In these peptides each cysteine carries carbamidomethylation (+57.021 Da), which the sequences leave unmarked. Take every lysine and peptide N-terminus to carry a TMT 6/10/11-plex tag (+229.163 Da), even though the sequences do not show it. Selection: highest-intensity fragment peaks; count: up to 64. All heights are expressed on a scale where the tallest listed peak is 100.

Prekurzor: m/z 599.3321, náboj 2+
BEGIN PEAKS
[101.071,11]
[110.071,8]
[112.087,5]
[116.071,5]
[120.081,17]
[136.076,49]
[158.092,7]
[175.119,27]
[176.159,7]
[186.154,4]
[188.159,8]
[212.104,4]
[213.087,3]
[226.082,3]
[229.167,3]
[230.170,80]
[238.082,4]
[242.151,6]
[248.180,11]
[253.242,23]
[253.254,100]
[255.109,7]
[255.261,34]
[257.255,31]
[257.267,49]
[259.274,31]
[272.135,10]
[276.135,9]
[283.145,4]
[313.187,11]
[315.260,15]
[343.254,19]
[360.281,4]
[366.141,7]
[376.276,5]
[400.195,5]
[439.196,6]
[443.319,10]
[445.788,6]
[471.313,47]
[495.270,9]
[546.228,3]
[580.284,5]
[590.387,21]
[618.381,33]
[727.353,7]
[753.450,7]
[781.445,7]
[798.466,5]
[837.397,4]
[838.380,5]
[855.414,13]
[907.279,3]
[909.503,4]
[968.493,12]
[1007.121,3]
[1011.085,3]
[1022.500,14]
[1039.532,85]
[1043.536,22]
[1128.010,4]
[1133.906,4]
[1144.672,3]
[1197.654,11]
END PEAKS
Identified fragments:
| m/z | ion |
|---|---|
| 101.071 | Q immonium |
| 112.087 | R-17 immonium |
| 120.081 | F immonium |
| 136.076 | Y immonium |
| 158.092 | y1-17 |
| 175.119 | y1 |
| 230.170 | intact tag |
| 272.135 | y2-17 |
| 315.260 | a1 |
| 343.254 | b1 |
| 400.195 | y3-17 |
| 439.196 | internal QFY |
| 443.319 | a2 |
| 471.313 | b2 |
| 580.284 | y4 |
| 590.387 | a3 |
| 618.381 | b3 |
| 727.353 | y5 |
| 753.450 | a4 |
| 781.445 | b4 |
| 838.380 | y6-17 |
| 855.414 | y6 |
| 909.503 | b5 |
| 1197.654 | prec |
Suggested sequence: LQFYQNR
Probability: 99%
PTMs: only the fixed ones
Elemental formula: C52[13C]4H85N14[15N]O14
Precursor error: -0.7 ppm
Backbone bonds with an ion: 6 of 6
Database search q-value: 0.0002
Order not fixed by the main ion series: none

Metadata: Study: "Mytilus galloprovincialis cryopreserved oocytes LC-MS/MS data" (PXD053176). The specimen is from Mytilus galloprovincialis. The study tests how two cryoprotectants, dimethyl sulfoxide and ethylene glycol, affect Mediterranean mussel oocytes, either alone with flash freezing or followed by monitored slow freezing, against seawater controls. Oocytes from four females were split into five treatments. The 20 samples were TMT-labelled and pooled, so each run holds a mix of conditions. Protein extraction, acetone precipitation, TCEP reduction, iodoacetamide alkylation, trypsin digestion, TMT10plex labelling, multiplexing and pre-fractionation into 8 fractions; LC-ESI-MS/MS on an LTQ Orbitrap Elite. Cleaved with trypsin. Data acquired on LTQ Orbitrap Elite.